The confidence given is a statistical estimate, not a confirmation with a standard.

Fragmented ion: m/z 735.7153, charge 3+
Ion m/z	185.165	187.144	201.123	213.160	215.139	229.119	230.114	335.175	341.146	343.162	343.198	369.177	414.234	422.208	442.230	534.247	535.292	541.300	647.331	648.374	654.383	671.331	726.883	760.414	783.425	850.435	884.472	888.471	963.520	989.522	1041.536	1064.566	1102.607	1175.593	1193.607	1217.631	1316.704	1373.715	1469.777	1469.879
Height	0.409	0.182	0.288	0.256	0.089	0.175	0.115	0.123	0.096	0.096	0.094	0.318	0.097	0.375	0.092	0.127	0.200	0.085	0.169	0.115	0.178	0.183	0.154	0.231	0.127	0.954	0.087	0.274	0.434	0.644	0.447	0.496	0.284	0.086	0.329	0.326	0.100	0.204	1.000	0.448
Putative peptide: LVLDNVETQETIDSLISGMK
Confidence: 99%
Calculated monoisotopic mass: 2204.1246 Da
Error: -0.2 ppm
Share of listed intensity explained: 42%
Cleavages seen: 12 of 19
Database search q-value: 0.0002
Source protein: Nucleoporin NUP145 (NUP145, P49687)
Species: Saccharomyces cerevisiae
Observed mass: 2204.124 Da
Order not fixed by the main ion series: L1-V2, L3-V6, D13-S14, G18-K20
Peak labels: 185.165 [a(2)], 213.160 [b(2)], 335.175 [y(3)], 343.162 [internal LDN], 422.208 [y(4)], 442.230 [internal VLDN], 535.292 [y(5)], 648.374 [y(6)], 654.383 [b(6)], 783.425 [b(7)], 850.435 [y(8)], 884.472 [b(8)], 963.520 [y(9)], 1064.566 [y(10)], 1175.593 [y(11)-H2O], 1193.607 [y(11)]

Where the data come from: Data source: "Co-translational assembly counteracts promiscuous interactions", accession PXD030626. organism=Saccharomyces cerevisiae. Recorded for this sample: material: affinity pull-down eluate. The proteins were cleaved with trypsin. Acquired on Orbitrap Fusion Lumos. Fragment m/z values are singly charged equivalents where a charge could be assigned, and as recorded otherwise.